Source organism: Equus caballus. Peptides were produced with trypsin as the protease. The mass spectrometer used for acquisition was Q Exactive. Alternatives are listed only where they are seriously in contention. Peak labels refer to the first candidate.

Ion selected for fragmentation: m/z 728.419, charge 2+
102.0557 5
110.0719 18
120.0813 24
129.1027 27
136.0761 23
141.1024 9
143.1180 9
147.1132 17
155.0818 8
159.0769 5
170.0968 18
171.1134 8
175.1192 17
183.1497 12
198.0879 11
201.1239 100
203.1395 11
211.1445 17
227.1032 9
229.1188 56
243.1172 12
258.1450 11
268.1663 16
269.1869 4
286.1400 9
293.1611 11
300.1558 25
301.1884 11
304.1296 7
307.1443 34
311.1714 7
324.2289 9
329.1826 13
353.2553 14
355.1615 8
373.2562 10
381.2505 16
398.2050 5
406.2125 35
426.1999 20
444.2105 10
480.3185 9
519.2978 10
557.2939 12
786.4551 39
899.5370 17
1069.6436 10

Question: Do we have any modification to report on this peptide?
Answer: Yes - carbamidomethylation on C13.

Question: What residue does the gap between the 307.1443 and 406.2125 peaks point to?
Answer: Gap of 99.0682 observed, consistent with residue mass 99.0684 for valine (V).

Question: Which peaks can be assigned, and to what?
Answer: 147.1132 -> y1 +K, 307.1443 -> y2 +C[+57.0215], 406.2125 -> y3 +V, 519.2978 -> y4 +I, 786.4551 -> y7 +GPL, 899.5370 -> y8 +I, 1069.6436 -> y10 +GL, 229.1188 -> b2 +DI, 300.1558 -> b3 +A, 444.2105 -> b5 +SG, 557.2939 -> b6 +L, 129.1027 -> y1-H2O, 426.1999 -> b5-H2O, 201.1239 -> a2, 143.1180 -> internal GL-CO, 155.0818 -> internal GP, 159.0769 -> internal AS, 171.1134 -> internal GL, 183.1497 -> internal PL-CO, 211.1445 -> internal PL, 258.1450 -> internal SGL, 268.1663 -> internal IGP, 324.2289 -> internal PLI, 329.1826 -> internal IASG, 381.2505 -> internal LIGP

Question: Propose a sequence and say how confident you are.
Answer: DIASGLIGPLIVC[+57.0215]K 99%